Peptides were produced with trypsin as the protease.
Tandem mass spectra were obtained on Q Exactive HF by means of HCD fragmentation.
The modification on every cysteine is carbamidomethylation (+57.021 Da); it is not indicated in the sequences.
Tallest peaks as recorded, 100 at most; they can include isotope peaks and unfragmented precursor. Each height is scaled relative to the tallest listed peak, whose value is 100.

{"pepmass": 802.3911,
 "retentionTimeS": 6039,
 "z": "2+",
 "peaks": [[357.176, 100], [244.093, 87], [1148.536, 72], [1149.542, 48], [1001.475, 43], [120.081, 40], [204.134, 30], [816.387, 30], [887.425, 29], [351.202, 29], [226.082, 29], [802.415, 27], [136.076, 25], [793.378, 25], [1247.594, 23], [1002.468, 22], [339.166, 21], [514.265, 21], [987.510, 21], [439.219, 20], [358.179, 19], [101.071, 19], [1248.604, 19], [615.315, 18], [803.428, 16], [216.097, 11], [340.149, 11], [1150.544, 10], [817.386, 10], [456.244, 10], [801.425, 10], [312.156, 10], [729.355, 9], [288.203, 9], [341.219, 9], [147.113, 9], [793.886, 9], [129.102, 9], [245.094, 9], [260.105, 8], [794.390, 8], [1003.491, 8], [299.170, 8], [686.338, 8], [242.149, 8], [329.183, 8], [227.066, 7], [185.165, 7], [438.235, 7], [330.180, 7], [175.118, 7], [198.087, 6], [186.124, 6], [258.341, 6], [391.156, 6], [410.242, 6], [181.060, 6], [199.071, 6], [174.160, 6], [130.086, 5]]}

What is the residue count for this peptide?
14 residues in total.

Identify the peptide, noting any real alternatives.
QDIVFNASNTYFGK
Posterior probability: 99%
Alternative assignments: none close

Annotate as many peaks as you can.
a1 101.071
Imm-F 120.081
y1-H2O 129.102
y1-NH3 130.086
Imm-Y 136.076
y1 147.113
y2-H2O 186.124
y2 204.134
a2 216.097
b2-H2O 226.082
b2-NH3 227.066
b2 244.093
b2 13C 245.094
a3 329.183
b3-H2O 339.166
b3-NH3 340.149
y3 351.202
b3 357.176
b3 13C 358.179
b4-H2O 438.235
b4-NH3 439.219
b4 456.244
y4 514.265
y5 615.315
y6 729.355
prec-H2O^2 793.378
prec-H2O^2 13C 793.886
prec-H2O^2 13C2 794.390
y7 816.387
y7 13C 817.386
y8 887.425
y9 1001.475
y10 1148.536
y10 13C 1149.542
y10 13C2 1150.544
y11 1247.594
y11 13C 1248.604